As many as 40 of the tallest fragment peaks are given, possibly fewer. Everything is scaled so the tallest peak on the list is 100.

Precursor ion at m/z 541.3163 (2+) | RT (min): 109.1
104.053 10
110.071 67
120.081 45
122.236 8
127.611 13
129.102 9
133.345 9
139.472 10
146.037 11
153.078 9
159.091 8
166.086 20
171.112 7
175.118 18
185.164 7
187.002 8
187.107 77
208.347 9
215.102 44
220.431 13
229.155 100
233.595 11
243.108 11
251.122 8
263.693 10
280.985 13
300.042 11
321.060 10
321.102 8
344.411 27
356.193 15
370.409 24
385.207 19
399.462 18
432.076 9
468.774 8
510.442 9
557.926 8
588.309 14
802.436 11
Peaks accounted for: 229.16: y2, 215.10: b2, 385.21: b4, 187.11: a2, 356.19: internal-LNQ
Best hit: DVAVLNQLPL (possible, 45%)
Observed mass: 1080.618 Da

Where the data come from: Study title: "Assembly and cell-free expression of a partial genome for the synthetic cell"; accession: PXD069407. Experimental condition: material: cell-free expression reaction (PURE system); time: 16 h at 37 °C; extract: tryptic digest. Proteins were cut into peptides with trypsin. The data come from Q Exactive.